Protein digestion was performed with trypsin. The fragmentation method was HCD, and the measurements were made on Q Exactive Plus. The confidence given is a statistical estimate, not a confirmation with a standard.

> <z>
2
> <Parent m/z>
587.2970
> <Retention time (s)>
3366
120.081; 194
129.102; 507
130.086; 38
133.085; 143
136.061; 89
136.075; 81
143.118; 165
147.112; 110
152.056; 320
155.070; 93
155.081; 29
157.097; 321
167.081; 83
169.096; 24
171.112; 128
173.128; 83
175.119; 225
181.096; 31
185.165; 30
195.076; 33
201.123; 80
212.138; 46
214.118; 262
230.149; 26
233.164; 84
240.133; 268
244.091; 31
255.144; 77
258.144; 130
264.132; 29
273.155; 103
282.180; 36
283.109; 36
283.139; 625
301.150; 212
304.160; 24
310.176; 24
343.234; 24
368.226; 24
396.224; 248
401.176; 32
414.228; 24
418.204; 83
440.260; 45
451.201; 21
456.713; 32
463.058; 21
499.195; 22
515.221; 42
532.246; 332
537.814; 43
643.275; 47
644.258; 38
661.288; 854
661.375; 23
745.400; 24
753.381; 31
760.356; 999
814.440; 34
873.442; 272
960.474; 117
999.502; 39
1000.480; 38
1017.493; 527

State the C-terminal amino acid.
Arginine (R)

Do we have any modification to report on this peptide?
Affirmative: carbamylation on the N-terminus.

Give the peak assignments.
129.102 (a(1)), 157.097 (b(1)), 173.128 (int(SL-CO)), 175.119 (y(1)), 201.123 (int(SL)), 214.118 (b(2)), 240.133 (int(GSL-H2O)), 244.091 (int(EN)), 258.144 (int(GSL)), 273.155 (a(3)), 283.139 (b(3)-H2O), 301.150 (b(3)), 304.160 (y(2)), 396.224 (b(4)-H2O), 401.176 (y(3)-NH3), 418.204 (y(3)), 515.221 (y(4)-NH3), 532.246 (y(4)), 643.275 (y(5)-H2O), 644.258 (y(5)-NH3), 661.288 (y(5)), 760.356 (y(6)), 873.442 (y(7)), 960.474 (y(8)), 1017.493 (y(9))

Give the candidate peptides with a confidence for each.
[+43.0058]-LGSLVENNER
Certainty: 90%

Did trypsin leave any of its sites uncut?
It has none.